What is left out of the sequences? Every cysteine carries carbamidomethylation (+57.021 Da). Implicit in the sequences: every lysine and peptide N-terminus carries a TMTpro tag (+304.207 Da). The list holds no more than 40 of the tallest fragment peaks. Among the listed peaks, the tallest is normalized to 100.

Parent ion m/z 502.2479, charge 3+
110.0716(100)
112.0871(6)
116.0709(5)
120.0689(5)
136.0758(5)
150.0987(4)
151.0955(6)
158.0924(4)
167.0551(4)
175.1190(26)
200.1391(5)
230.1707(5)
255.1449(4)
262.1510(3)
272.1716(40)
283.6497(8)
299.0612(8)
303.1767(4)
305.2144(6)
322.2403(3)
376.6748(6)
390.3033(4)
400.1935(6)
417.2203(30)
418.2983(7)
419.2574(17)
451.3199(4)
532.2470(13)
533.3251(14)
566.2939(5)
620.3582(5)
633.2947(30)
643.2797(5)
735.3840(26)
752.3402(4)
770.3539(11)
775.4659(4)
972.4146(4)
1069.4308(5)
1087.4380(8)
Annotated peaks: imm H = 110.0716, imm R-NH3 = 112.0871, y(1)-NH3 = 158.0924, y(1) = 175.1190, y(2) = 303.1767, tag ion = 305.2144, y(6)-H2O^2 = 376.6748, a(1) = 390.3033, y(3)-NH3 = 400.1935, y(3) = 417.2203, b(1) = 418.2983, y(4) = 532.2470, b(2) = 533.3251, b(3) = 620.3582, y(5) = 633.2947, b(4) = 735.3840, y(6)-H2O = 752.3402, y(6) = 770.3539, y(8) = 972.4146, y(9)-H2O = 1069.4308, y(9) = 1087.4380
First choice: IDSDHTDNQR
How sure: confident, 99%
PTMs: only the fixed ones; Formula: C54[13C]7H98N18[15N]2O24; Precursor error: -1.3 ppm; Cleavages seen: 9 of 9; Protein: Protein disulfide-isomerase (P4HB, P07237); Protein positions: 291-300; Organism: Homo sapiens; Measured neutral mass: 1503.722 Da; Specificity: one end was not made by the enzyme

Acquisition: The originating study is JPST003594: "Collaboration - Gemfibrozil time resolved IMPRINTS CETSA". Sample origin: Homo sapiens. The sample: strain: PC3; fraction: 18. Enzyme used for proteolysis: trypsin. Fragmentation by HCD; spectra measured on Q Exactive.